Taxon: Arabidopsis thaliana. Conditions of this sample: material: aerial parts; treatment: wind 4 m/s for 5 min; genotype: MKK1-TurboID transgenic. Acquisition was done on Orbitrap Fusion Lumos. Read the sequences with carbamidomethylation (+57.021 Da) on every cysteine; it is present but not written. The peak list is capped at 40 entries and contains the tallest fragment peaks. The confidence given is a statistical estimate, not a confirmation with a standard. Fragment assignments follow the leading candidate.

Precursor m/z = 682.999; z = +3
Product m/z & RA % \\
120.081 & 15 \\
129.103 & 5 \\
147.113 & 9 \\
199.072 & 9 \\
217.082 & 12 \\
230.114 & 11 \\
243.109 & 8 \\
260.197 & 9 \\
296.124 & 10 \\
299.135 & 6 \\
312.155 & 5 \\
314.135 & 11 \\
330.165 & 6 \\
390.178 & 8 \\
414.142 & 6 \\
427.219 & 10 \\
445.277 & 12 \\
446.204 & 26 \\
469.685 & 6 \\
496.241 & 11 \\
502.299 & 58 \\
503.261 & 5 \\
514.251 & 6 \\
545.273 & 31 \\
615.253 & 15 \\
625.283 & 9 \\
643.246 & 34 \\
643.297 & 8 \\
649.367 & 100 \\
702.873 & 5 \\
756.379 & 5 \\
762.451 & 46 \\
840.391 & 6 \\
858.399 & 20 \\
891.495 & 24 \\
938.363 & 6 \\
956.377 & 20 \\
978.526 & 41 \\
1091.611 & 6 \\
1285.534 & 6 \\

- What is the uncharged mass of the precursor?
  Subtract 1.00728 from the m/z and multiply the result by 3: 2045.975 Da.

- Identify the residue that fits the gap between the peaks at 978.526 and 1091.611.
  The residue matching the gap of 113.085 is leucine or isoleucine (L/I), residue mass 113.084.

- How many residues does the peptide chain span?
  It contains 18 residues.

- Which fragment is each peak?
  imm(F) 120.081 | y1-H2O 129.103 | y1 147.113 | internal SE-H2O 199.072 | internal SE 217.082 | b2 230.114 | internal GGQ 243.109 | y2 260.197 | internal PSE-H2O 296.124 | b3-H3PO4 299.135 | internal SEL-H2O 312.155 | internal PSE 314.135 | internal SEL 330.165 | internal FGGQ 390.178 | internal S(ph)FV 414.142 | internal PSEL 427.219 | y4 445.277 | b4-H3PO4 446.204 | y5 502.299 | internal PSELS 514.251 | b5-H3PO4 545.273 | a5 615.253 | b5 643.246 | internal PSELSE 643.297 | y6 649.367 | y13^2 702.873 | y7 762.451 | b8-H3PO4 858.399 | y8 891.495 | b8-H2O 938.363 | b8 956.377 | y9 978.526 | y10 1091.611 | b11 1285.534

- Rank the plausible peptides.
  TQS(ph)FVPSELSEIFGGQLK
Assignment confidence: high, 90%
Alternatives: T(ph)QSFVPSELSEIFGGQLK (very low, 10%)